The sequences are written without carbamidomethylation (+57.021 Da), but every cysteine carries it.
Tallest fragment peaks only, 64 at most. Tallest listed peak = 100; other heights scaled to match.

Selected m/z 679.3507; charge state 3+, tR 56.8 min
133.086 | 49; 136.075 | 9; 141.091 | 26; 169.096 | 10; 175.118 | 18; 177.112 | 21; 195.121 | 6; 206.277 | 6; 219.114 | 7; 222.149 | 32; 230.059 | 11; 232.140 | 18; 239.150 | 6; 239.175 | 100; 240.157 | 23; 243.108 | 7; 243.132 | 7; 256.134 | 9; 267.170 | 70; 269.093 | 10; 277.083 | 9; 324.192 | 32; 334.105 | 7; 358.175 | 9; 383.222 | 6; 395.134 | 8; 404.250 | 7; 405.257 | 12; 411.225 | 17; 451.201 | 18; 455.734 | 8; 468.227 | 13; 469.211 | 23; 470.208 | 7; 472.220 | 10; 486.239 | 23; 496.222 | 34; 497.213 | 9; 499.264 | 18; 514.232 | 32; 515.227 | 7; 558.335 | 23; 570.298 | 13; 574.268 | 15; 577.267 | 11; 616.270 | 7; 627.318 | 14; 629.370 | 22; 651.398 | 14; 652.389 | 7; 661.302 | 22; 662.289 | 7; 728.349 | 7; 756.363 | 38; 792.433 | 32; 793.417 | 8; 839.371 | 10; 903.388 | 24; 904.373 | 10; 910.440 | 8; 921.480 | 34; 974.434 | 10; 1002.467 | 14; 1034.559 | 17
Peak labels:
- 175.118: y_1 +R
- 558.335: y_5
- 629.370: y_6 +A
- 792.433: y_7 +Y
- 921.480: y_8 +E
- 1034.559: y_9 +I
- 499.264: b_4
- 570.298: b_5 +A
- 627.318: b_6 +G
- 756.363: b_7 +E
- 903.388: b_8 +M(+15.99)
- 1002.467: b_9 +V
- 243.108: internal-AGN
- 334.105: internal-GEM(+15.99)
- 136.075: immonium Y
ID: RNIDAGEM(+15.99)VIEYAGNVIR
Confidence: 0.99
Lower-ranked matches: none
Calculated monoisotopic mass: 2035.0157 Da
Bonds covered: 11 of 17
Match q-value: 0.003
Source protein: Histone-lysine N-methyltransferase 2A (KMT2A, Q03164)
Location: 3847-3864
Species: Homo sapiens
Measured neutral mass: 2035.030 Da
Order not fixed by the main ion series: R1-D4, G14-I17

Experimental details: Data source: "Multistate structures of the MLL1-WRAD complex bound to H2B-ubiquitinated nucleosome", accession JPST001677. The sample is from Homo sapiens. Digestion of the proteins employed trypsin. Instrument for these spectra: LTQ Orbitrap Elite.